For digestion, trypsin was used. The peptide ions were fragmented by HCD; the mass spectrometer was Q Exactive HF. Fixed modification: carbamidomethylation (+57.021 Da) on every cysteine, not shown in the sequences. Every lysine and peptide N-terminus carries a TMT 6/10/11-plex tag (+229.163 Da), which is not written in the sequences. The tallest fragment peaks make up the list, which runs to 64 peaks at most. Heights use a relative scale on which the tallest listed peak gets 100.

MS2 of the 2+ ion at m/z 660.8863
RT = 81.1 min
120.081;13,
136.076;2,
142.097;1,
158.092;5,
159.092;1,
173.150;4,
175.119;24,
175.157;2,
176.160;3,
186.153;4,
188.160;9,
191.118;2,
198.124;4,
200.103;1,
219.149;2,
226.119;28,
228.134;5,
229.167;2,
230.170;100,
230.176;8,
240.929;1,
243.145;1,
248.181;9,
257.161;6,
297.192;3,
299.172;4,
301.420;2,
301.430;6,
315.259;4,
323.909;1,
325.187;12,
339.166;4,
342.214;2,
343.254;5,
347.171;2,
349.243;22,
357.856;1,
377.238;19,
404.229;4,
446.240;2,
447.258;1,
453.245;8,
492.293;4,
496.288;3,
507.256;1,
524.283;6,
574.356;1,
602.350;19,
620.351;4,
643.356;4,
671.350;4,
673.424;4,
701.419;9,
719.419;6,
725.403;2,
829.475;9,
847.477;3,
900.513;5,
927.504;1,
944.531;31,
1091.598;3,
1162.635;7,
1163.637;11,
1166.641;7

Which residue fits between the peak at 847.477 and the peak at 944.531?
The two peaks differ by 97.054; this matches proline (P), residue mass 97.053.

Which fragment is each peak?
175.119 y1 | 492.293 y4 | 620.351 y5 | 719.419 y6 | 847.477 y7 | 944.531 y8 | 377.238 b1 | 602.350 b3 | 701.419 b4 | 829.475 b5 | 900.513 b6 | 158.092 y1-NH3 | 257.161 y2-NH3 | 404.229 y3-NH3 | 927.504 y8-NH3 | 349.243 a1 | 574.356 a3 | 673.424 a4 | 299.172 internal-VQA | 325.187 internal-PQV | 347.171 internal-QAF | 446.240 internal-VQAF | 453.245 internal-PQVQ | 524.283 internal-PQVQA | 671.350 internal-PQVQAF | 120.081 immonium F | 230.170 whole tag

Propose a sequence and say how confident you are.
FPQVQAFVR
Confidence in the match: 99%

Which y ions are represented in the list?
y1, y4, y5, y6, y7 and y8.

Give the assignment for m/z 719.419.
Identity of m/z 719.419: y6 - the last 6 residues (VQAFVR), charge 1+.